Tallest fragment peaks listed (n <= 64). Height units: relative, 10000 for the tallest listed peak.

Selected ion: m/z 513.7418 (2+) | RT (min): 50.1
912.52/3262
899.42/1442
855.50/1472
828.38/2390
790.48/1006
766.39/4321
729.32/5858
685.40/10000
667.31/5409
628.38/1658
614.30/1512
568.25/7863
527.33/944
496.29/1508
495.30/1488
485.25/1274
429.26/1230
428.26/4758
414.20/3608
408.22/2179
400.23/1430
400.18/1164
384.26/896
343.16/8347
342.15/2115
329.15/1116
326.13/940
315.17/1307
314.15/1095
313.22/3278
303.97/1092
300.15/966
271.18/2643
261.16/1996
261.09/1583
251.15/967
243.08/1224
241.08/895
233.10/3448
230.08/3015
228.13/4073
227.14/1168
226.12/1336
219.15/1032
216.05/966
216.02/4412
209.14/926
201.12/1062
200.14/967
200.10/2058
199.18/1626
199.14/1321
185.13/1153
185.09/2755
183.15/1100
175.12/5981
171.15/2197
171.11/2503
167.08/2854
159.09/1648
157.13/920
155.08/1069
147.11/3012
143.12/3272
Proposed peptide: EMVVC(cam)FNK
Confidence in the match: 99%
Elemental formula: C44H71N11O13S2
Calculated monoisotopic mass: 1025.4674 Da
Precursor error: +1.6 ppm
Backbone bonds with an ion: 5 of 7
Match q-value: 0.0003
From protein: Delta(3,5)-Delta(2,4)-dienoyl-CoA isomerase, mitochondrial (ECH1, A0A3Q1LZE5)
Neutral mass: 1025.469 Da
Order not fixed by the main ion series: E1-M2
Peaks accounted for:
- 147.11: y1
- 261.16: y2
- 408.22: y3
- 568.25: y4
- 766.39: y6
- 261.09: b2
- 243.08: b2-H2O
- 342.15: b3-H2O
- 233.10: a2
Probable second peptide in the scan: GAAVDEYFR (2+), giving y1 175.12, b3 200.10, b5 414.20, y3 485.25, y4 614.30, y5 729.32, y7 899.42

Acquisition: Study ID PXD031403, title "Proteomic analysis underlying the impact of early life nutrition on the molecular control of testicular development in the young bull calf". This sample is of Bos taurus origin. Experimental condition: material: testes parenchyma. Proteins were subjected to digestion with trypsin. Instrument and fragmentation method: Q Exactive, HCD.